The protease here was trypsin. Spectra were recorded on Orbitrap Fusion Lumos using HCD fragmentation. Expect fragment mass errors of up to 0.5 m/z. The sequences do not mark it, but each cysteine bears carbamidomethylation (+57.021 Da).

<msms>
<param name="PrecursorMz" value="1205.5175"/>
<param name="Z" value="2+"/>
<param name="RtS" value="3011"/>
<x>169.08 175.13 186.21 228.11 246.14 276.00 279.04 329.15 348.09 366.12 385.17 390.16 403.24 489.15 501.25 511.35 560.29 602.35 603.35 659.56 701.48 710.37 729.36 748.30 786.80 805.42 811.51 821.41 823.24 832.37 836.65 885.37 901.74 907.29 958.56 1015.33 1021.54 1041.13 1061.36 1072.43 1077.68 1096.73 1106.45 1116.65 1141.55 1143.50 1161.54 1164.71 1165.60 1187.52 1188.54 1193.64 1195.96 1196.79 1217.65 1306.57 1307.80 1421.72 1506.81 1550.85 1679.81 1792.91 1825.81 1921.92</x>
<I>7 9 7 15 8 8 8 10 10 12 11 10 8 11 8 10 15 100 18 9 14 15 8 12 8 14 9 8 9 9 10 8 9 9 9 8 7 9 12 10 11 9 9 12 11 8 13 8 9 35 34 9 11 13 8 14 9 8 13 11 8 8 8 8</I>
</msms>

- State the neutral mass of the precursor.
  The neutral mass is 2409.020 Da, from (m/z − 1.00728) × 2.

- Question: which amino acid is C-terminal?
  Arginine, symbol R.

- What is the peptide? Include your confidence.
  #1 DCNVELEEDGGDTQFVPVCAR	near certain

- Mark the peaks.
  175.13 = y1, 228.11 = y2-18, 246.14 = y2, 276.00 = b2, 390.16 = b3, 489.15 = b4, 602.35 = y5, 603.35 = y5 iso1, 701.48 = y6, 832.37 = a7, 958.56 = y8-18, 1077.68 = y9, 1143.50 = b10-18, 1161.54 = b10, 1196.79 = parent-18^2+, 1306.57 = y12, 1421.72 = y13, 1550.85 = y14, 1679.81 = y15, 1792.91 = y16, 1921.92 = y17